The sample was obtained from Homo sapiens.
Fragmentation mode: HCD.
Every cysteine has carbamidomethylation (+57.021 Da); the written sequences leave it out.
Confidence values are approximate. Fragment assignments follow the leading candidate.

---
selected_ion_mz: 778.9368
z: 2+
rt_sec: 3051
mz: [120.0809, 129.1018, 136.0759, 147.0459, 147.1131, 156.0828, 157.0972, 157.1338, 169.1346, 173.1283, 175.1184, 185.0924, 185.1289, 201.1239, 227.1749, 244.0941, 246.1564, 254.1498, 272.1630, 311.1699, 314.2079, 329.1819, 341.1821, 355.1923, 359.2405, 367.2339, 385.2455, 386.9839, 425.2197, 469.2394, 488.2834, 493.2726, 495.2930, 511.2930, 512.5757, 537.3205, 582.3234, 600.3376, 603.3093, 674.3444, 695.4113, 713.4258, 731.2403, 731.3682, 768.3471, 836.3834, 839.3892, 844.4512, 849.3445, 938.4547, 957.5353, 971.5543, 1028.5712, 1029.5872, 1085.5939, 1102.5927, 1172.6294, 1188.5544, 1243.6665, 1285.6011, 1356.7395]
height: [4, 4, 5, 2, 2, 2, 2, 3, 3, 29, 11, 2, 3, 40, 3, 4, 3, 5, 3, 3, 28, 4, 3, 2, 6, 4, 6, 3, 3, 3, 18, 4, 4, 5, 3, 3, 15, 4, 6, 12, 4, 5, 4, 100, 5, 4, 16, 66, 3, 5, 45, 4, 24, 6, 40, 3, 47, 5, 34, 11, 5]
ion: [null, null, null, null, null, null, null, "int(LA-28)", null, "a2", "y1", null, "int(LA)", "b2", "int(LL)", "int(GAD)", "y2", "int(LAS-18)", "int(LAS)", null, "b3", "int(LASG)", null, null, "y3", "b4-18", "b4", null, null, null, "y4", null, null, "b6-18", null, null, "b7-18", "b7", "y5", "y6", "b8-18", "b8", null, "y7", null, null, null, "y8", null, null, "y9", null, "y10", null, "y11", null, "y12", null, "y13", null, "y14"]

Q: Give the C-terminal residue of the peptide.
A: R, that is, arginine.

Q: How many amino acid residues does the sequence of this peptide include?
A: The peptide is 16 residues long.

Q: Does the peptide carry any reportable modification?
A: None to report.

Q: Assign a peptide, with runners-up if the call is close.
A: SLLASGALLGADELAR [99%]

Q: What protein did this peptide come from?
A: Phosphatidylinositol polyphosphate 5-phosphatase type IV (INPP5E, Q9NRR6), residues 277 to 292.